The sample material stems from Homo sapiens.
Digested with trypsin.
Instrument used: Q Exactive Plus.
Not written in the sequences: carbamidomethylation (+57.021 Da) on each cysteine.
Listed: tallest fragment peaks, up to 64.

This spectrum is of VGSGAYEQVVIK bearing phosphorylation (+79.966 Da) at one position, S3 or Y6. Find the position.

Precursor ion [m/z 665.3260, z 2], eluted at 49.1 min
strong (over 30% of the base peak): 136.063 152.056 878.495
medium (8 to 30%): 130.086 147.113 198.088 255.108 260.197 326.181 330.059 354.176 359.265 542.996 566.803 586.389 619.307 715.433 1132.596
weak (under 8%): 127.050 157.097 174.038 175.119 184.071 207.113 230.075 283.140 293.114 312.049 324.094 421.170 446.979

The modification sits at S3, so the peptide is VGS(+79.97)GAYEQVVIK. There is a fit between b3 at 324.094 and y7 at 878.495 and S3, and none between b3 at 324.094 and y7 at 878.495 and Y6.

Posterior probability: 99%
Labelled peaks:
130.086	y1-NH3
147.113	y1
157.097	b2
260.197	y2
283.140	b4-H3PO4
293.114	int YE
324.094	b3
354.176	b5-H3PO4
359.265	y3
421.170	int YEQ
566.803	y11-H3PO4^2
586.389	y5
715.433	y6
878.495	y7
1132.596	y11-H3PO4